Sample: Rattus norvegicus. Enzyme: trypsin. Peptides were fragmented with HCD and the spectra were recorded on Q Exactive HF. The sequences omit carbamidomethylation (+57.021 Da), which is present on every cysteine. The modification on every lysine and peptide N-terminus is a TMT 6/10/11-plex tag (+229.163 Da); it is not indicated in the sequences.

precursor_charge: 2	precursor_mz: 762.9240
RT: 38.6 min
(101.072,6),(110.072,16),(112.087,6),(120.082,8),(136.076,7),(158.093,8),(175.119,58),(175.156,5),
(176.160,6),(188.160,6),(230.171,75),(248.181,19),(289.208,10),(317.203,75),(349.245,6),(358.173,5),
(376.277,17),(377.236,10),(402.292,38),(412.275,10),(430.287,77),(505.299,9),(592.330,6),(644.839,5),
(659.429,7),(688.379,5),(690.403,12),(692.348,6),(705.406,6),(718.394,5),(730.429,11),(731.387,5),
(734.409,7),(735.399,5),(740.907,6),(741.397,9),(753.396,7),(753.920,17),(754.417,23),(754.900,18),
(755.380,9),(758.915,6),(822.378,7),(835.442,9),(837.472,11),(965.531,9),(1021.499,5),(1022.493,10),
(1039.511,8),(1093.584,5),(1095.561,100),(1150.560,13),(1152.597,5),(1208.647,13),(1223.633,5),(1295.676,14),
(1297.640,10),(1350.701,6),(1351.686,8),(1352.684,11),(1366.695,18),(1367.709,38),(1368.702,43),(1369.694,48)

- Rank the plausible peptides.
  #1 SIPYFQQTGVR	99%

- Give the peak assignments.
  y1 = 175.119, y6 = 688.379, y7 = 835.442, y9 = 1095.561, y10 = 1208.647, b1 = 317.203, b2 = 430.287, b4 = 690.403, b5 = 837.472, b6 = 965.531, b7 = 1093.584, y1-NH3 = 158.093, b2-H2O = 412.275, a1 = 289.208, a2 = 402.292, precursor-H2O 2+ = 753.920, precursor-NH3 2+ = 754.417, int. QQT = 358.173, imm(Q) = 101.072, imm(R-NH3) = 112.087, imm(F) = 120.082, imm(Y) = 136.076, tag ion = 230.171

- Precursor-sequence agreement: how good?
  From the calculated m/z, 762.9222, an error of +2.3 ppm follows.